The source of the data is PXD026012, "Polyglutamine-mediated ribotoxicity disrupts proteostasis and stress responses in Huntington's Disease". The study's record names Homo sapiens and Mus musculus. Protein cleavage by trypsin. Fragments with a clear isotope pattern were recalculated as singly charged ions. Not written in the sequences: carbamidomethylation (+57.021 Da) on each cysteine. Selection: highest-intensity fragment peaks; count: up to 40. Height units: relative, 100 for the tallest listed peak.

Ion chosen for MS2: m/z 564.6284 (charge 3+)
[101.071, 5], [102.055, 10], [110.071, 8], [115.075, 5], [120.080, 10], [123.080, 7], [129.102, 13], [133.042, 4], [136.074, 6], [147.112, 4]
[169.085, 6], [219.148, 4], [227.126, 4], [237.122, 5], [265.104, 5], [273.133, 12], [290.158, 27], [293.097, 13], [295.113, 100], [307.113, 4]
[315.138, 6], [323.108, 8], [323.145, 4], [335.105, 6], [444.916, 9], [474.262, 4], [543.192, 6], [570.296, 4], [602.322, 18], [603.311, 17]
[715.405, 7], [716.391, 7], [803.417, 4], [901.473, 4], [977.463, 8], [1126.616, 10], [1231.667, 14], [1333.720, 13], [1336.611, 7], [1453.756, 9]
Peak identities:
147.11: y1 +K
602.32: y6
715.41: y7 +L
901.47: y9 +GE
977.46: b10
129.10: y1-H2O
102.06: immonium E
120.08: immonium F
Shortlist: {"NGVKFSASGELGNGNIK": 0.90}
Elemental formula: C72H118N22O25
Theoretical neutral mass: 1690.8638 Da
Error: -0.3 ppm
Source protein: Proliferating cell nuclear antigen (Pcna, P17918)
Protein positions: 165-181
Taxon: Mus musculus
Order not fixed by the main ion series: N1-S8, G9-E10, G12-I16